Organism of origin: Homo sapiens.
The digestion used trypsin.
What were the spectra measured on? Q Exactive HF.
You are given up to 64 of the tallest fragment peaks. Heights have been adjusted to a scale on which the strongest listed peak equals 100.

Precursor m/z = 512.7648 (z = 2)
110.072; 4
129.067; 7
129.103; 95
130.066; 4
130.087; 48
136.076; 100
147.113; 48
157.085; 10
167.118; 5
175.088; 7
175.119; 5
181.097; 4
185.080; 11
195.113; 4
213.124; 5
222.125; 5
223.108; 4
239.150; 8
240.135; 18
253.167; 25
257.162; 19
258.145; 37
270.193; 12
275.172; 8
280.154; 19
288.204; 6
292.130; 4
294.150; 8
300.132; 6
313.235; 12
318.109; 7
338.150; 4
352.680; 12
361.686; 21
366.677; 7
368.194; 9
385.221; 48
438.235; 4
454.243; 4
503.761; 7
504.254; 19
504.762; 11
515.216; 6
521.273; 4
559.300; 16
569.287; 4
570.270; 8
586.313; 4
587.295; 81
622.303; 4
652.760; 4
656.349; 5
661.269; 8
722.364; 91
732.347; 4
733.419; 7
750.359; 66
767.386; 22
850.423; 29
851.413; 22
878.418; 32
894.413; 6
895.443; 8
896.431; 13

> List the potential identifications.
1. IRDW[+15.9949]YQK (0.90)

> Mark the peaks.
* 136.076 = imm. Y
* 129.103 = y1-H2O
* 722.364 = a5
* 587.295 = b4
* 750.359 = b5
* 385.221 = b3
* 130.087 = y1-NH3
* 147.113 = y1
* 258.145 = y2-NH3
* 878.418 = b6
* 850.423 = a6
* 253.167 = b2-NH3
* 257.162 = y2-H2O
* 504.254 = precursor-NH3^2+
* 559.300 = a4
* 270.193 = b2
* 368.194 = b3-NH3
* 570.270 = b4-NH3
* 294.150 = b4^2+
* 275.172 = y2
* 366.677 = b5-H2O^2+
* 503.761 = precursor-H2O^2+
* 318.109 = internal DW[+15.9949]
* 894.413 = y6-NH3
* 438.235 = y3
* 292.130 = internal YQ
* 622.303 = y4-H2O
* 569.287 = b4-H2O
* 732.347 = b5-H2O

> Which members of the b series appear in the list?
b2, b3, b4, b5 and b6.

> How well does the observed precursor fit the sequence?
Computed m/z 512.7642, giving +1.2 ppm error.